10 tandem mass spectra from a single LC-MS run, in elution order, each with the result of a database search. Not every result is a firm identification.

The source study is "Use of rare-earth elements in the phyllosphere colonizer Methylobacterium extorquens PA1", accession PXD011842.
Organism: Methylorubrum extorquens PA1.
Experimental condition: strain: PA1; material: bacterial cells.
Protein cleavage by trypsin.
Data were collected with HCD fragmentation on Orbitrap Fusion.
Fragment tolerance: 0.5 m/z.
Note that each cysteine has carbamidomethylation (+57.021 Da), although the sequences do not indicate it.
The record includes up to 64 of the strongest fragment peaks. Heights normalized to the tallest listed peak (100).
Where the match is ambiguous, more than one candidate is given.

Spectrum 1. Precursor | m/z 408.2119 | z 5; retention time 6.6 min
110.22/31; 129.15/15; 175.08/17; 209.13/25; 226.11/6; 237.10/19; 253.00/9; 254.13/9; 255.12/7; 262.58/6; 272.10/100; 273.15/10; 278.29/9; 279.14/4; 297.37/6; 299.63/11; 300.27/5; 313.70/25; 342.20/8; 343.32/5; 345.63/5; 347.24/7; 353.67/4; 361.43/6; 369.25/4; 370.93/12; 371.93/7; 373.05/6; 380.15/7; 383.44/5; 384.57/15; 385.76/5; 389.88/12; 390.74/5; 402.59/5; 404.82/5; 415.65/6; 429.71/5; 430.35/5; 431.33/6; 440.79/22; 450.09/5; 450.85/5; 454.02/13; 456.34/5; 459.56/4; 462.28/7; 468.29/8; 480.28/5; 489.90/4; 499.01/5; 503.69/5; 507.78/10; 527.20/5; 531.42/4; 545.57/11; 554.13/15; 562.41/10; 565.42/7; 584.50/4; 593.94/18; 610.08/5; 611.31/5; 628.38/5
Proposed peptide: not identified

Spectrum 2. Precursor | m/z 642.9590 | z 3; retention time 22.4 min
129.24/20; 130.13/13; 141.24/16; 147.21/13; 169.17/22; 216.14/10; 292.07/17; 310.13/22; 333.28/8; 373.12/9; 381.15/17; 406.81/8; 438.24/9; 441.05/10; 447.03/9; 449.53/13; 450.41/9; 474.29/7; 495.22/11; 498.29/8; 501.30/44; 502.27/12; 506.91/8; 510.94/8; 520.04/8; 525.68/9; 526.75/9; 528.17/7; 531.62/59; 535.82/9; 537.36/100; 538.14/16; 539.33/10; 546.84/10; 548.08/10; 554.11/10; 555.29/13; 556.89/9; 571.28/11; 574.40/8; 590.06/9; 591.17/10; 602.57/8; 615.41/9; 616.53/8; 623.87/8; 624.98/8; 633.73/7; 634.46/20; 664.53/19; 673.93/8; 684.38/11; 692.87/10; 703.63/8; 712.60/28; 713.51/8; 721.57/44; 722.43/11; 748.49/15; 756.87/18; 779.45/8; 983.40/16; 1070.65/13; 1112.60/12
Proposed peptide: no reliable match

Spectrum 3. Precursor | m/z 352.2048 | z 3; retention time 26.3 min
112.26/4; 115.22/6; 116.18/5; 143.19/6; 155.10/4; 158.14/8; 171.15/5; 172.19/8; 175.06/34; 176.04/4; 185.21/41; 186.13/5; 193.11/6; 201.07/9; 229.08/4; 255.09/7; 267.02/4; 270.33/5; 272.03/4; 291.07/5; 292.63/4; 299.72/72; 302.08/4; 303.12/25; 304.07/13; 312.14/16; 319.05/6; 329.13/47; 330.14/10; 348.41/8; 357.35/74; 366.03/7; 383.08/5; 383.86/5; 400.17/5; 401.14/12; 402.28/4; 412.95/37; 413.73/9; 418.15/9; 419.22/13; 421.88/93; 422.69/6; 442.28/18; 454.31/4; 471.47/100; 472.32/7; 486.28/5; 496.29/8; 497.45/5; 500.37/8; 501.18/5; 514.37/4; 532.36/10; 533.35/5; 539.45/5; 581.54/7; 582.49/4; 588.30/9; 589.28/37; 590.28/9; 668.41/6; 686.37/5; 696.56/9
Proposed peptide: LVEDRIPGR [99%]
Molecular formula: C45H79N15O14
Error: -0.5 ppm
Fragment annotation: 158.14 [y1-17], 175.06 [y1], 185.21 [a2], 299.72 [y5(2+)], 312.14 [y3-17], 329.13 [y3], 357.35 [y6(2+)], 421.88 [y7(2+)], 442.28 [y4], 471.47 [y8(2+)]

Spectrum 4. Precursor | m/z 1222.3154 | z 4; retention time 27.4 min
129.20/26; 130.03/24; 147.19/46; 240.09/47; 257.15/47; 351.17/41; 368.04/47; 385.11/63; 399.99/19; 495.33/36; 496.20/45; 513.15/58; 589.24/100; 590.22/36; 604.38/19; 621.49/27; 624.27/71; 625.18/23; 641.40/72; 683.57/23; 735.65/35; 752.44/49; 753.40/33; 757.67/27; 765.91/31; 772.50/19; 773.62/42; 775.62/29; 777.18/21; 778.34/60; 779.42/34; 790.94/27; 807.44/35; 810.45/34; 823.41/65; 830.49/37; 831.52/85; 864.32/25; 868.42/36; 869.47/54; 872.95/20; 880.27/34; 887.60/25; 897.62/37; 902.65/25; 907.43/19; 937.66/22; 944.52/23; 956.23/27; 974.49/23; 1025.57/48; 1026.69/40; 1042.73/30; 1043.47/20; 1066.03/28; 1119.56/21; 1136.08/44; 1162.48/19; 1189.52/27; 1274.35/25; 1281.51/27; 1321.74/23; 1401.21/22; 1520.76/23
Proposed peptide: unknown

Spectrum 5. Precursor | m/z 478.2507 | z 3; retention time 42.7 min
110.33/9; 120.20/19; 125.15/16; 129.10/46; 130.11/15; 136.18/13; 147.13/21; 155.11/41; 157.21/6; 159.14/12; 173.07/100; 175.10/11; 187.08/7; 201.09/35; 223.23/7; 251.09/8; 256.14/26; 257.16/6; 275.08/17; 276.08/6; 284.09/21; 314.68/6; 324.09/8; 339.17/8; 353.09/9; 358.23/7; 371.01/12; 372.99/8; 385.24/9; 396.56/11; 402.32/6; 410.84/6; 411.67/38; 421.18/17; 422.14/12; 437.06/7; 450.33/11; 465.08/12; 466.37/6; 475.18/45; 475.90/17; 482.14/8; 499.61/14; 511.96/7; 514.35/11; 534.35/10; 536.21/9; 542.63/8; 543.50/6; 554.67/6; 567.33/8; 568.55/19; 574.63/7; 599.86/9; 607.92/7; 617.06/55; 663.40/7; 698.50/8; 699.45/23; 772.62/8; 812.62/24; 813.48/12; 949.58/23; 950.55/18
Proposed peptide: AEPWHLYNFKK [99%]
Molecular formula: C70H97N17O16
Error: +0.2 ppm
Fragment annotation: 120.20 [imm(F)], 129.10 [y1-18], 136.18 [imm(Y)], 147.13 [y1], 159.14 [imm(W)], 173.07 [a2], 201.09 [b2], 411.67 [y9(3+)], 475.18 [y7(2+)], 536.21 [y4], 568.55 [y8(2+)], 617.06 [y9(2+)], 699.45 [y5], 812.62 [y6], 813.48 [y6 13C], 949.58 [y7], 950.55 [y7 13C]

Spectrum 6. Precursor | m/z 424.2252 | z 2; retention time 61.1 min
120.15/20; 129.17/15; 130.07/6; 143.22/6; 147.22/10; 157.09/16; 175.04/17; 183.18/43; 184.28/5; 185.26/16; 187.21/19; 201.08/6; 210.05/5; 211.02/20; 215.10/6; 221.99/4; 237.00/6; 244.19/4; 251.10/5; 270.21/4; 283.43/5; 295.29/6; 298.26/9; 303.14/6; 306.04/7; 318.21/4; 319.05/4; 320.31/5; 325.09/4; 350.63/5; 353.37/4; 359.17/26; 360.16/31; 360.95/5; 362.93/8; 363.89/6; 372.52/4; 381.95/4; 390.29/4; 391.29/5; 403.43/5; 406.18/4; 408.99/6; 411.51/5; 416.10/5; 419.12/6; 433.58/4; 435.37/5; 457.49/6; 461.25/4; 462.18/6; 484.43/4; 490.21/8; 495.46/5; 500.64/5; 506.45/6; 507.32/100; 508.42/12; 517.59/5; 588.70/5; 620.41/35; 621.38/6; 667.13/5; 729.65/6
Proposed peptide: not identified

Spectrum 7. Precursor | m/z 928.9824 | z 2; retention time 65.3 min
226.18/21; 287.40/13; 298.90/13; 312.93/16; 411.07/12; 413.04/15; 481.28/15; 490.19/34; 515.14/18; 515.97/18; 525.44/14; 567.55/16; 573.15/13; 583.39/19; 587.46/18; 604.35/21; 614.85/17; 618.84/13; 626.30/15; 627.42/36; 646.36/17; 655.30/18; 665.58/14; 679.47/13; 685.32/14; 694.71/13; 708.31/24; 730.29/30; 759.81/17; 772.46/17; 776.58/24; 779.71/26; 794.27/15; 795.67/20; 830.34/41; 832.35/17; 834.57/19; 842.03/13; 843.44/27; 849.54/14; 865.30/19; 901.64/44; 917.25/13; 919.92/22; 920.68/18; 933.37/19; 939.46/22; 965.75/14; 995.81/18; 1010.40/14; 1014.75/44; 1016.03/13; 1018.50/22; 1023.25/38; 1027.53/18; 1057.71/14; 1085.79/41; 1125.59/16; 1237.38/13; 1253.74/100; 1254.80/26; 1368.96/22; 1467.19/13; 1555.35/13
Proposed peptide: unidentified

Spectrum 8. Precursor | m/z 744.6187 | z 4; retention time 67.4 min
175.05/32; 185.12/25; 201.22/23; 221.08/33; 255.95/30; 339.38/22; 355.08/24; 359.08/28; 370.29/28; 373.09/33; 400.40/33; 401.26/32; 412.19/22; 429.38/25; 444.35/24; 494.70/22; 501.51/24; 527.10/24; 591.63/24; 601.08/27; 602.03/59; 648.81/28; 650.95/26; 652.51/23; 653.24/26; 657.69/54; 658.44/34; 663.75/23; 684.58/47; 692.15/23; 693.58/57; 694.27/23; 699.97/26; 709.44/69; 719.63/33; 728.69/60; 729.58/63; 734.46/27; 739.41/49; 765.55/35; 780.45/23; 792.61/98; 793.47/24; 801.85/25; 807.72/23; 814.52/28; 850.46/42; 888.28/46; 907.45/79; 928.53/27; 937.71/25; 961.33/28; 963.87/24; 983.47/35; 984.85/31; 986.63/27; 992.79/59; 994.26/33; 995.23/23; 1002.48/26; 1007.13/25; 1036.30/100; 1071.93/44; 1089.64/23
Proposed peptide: no reliable match

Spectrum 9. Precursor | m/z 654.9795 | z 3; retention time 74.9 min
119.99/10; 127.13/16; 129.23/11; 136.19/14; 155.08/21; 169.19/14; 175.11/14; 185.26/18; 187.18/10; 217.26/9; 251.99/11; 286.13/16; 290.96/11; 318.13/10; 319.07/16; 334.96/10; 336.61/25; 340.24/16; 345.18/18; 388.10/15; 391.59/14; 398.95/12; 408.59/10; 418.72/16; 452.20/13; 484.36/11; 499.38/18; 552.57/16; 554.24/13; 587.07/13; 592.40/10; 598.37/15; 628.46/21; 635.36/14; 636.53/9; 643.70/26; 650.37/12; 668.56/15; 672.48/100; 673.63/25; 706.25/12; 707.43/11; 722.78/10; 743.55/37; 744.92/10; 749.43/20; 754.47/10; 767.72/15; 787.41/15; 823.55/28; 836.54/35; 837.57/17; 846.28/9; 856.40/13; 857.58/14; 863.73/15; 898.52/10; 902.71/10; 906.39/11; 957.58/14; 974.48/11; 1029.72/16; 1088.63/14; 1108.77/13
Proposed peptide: not identified

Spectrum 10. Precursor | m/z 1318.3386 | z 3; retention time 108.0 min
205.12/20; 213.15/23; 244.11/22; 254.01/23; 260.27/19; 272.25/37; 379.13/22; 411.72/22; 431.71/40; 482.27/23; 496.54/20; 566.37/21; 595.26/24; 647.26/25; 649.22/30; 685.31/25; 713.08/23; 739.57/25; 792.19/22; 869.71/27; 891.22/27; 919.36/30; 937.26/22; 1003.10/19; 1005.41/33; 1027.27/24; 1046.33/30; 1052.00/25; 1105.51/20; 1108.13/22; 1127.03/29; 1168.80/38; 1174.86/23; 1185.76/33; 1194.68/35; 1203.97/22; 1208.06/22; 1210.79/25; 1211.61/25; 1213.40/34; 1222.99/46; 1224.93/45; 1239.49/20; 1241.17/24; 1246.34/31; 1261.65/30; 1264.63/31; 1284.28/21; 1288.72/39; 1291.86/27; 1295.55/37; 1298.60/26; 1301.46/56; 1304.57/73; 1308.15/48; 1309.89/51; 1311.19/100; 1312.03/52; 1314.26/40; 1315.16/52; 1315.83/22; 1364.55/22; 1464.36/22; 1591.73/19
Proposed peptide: no reliable match